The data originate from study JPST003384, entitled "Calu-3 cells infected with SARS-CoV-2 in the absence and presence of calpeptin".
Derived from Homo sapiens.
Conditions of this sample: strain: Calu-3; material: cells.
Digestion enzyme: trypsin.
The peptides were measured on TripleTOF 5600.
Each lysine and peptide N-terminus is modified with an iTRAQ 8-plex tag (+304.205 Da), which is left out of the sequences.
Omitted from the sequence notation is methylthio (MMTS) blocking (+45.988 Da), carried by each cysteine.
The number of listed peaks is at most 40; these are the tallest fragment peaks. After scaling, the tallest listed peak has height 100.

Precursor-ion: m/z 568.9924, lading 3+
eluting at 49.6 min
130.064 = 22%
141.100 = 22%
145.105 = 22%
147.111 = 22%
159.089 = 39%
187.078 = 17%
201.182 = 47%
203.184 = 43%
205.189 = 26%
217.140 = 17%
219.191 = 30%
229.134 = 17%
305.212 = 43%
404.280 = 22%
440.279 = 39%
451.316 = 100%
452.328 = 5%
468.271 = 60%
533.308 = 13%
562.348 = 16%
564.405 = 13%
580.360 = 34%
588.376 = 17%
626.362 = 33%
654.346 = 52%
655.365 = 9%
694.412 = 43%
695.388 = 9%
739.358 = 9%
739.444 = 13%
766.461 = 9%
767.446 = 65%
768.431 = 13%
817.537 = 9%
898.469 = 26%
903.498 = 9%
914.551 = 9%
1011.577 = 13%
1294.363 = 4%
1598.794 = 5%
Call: YWLMLNEK [99%]
Mods: only the fixed ones
Elemental formula: C66[13C]14H125N17[15N]2O19S
Explained intensity: 57%
Backbone bonds with an ion: 7 of 7
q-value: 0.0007
Species: Homo sapiens
Stretches of unproven order: none
Labelled peaks: 159.09 (imm W) | 305.21 (whole tag) | 440.28 (a1) | 451.32 (y1) | 468.27 (b1) | 562.35 (y2-H2O) | 580.36 (y2) | 626.36 (a2) | 654.35 (b2) | 694.41 (y3) | 739.44 (a3) | 767.45 (b3) | 898.47 (b4) | 1011.58 (b5)